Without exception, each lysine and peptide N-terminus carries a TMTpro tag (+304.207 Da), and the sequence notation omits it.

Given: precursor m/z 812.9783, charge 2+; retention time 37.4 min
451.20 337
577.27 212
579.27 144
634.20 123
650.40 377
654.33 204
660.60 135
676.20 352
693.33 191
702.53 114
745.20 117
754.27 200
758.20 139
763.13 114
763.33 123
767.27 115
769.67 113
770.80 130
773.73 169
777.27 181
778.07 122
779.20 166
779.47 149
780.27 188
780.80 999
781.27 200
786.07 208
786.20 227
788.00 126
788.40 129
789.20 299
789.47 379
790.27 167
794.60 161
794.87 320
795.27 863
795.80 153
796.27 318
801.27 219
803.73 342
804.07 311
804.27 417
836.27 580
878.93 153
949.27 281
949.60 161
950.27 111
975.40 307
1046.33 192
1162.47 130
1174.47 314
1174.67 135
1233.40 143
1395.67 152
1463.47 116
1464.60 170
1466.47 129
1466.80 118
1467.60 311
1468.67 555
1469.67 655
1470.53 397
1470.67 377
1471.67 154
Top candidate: SANVLGEAQK
Estimated confidence: 0.99
Next best: none
Calculated monoisotopic mass: 1623.9441 Da | Precursor error: -1.3 ppm | Explained intensity: 29% | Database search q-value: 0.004 | Protein: Immunoglobulin G-binding protein A (spa, P38507) | Location: 75-84 | Protein's organism: Staphylococcus aureus | Neutral mass: 1623.942 Da
Peak identities:
| m/z | ion |
|---|---|
| 451.20 | y1 +K |
| 579.27 | y2 +Q |
| 650.40 | y3 +A |
| 779.20 | y4 +E |
| 836.27 | y5 +G |
| 949.27 | y6 +L |
| 1162.47 | y8 +NV |
| 1233.40 | y9 +A |
| 577.27 | b3 +SAN |
| 676.20 | b4 +V |
| 789.47 | b5 +L |
| 975.40 | b7 +GE |
| 1046.33 | b8 +A |
| 1174.47 | b9 +Q |
| 804.27 | precursor-H2O++ |
| 790.27 | b5 isotope |

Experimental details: Material from Homo sapiens was analysed. The sample: material: pluripotent stem cell chromatin; extract: anti-PCGF3+5 chromatin immunoprecipitation (RIME). enzyme=trypsin. Acquired on Orbitrap Fusion Lumos with CID. Expect fragment mass errors of up to 0.5 m/z.